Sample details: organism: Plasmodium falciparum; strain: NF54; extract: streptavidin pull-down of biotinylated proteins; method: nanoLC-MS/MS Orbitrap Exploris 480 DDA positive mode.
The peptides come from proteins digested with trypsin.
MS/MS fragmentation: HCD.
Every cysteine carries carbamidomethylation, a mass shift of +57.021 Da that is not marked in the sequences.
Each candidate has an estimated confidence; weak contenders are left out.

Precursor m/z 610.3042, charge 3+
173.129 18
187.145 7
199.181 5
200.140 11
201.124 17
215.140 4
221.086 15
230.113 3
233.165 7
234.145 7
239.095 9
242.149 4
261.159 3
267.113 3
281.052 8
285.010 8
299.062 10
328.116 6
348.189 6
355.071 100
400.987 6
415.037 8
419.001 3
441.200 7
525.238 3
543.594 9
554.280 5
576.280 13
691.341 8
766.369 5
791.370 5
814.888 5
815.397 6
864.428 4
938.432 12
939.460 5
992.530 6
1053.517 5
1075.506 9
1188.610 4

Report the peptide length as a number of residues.
Length: 16 residues.

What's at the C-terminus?
Lysine [K].

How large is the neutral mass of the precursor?
Evaluating 3 × (m/z − 1.00728) gives 1827.891 Da.

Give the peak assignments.
234.15: y2+ | 348.19: y3+ | 576.28: y5+ | 791.37: y7+ | 938.43: y8+ | 1075.51: y9+ | 766.37: y13++ | 814.89: y14++ | 543.59: y14+++ | 201.12: b2+ | 173.13: a2+ | 328.12: PDD internal | 441.20: PDDL internal | 554.28: PDDLL internal | 691.34: PDDLLH internal | 815.40: y14++ iso1

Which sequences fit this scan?
LSPDDLLHFTNPMNSK, probability 99%